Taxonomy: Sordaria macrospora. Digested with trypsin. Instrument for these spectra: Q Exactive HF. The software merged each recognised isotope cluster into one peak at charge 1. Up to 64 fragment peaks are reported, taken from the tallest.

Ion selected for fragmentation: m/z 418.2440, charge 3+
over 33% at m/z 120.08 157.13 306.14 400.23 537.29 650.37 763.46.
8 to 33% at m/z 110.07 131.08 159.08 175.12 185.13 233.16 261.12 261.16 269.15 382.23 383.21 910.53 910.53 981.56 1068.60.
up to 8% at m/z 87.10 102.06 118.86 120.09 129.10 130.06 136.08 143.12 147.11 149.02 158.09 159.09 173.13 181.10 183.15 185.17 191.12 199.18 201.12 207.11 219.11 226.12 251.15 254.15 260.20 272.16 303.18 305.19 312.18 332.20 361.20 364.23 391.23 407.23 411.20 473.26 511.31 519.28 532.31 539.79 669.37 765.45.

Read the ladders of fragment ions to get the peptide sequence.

A neutral mass of 1251.710 Da follows from the precursor at m/z 418.2440 with charge 3+.

y series, reading in from the C-terminus, initial value water plus a proton (19.018):
y1 175.12: +156.10 = R
y2 303.18: +128.06 = Q
y3 400.23: +97.05 = P
y4 537.29: +137.06 = H
y5 650.37: +113.08 = L/I
y6 763.46: +113.09 = L/I
y7 910.53: +147.07 = F
y8 981.56: +71.03 = A
y9 1068.60: +87.04 = S
Delta mass, final y ion to intact peptide (MH+): 184.12 = tentatively A + L/I, order unknown

From a start of one proton (1.007), the b ions read from the N-terminal end:
b2 185.13: +184.12 = tentatively A + L/I, order unknown
b3 272.16: +87.03 = S

These steps get as far as (184.12 Da)SAFLLHPQR, leaving the gaps open. L is written for L/I.

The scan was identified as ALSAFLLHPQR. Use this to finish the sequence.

184.12 = AL (calculated 184.121)
Total: 1251.709 Da calculated, 1251.710 Da from the precursor.

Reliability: 99%
Explained peaks: imm. H (110.07) | imm. F (120.08) | int. SA-CO (131.08) | a2 (157.13) | y1-NH3 (158.09) | int. SA (159.08) | int. LS-CO (173.13) | y1 (175.12) | b2 (185.13) | int. AF-CO (191.12) | int. LS (201.12) | int. AF (219.11) | int. PQ (226.12) | int. FL-CO (233.16) | int. LH (251.15) | b3-H2O (254.15) | int. FL (261.16) | y4^2+ (269.15) | b3 (272.16) | y2 (303.18) | int. SAF (306.14) | int. AFL (332.20) | int. LLH (364.23) | y6^2+ (382.23) | y3-NH3 (383.21) | y3 (400.23) | int. FLLH (511.31) | y4-H2O (519.28) | y4 (537.29) | y5 (650.37) | y6 (763.46) | y7 (910.53) | y8 (981.56) | y9 (1068.60)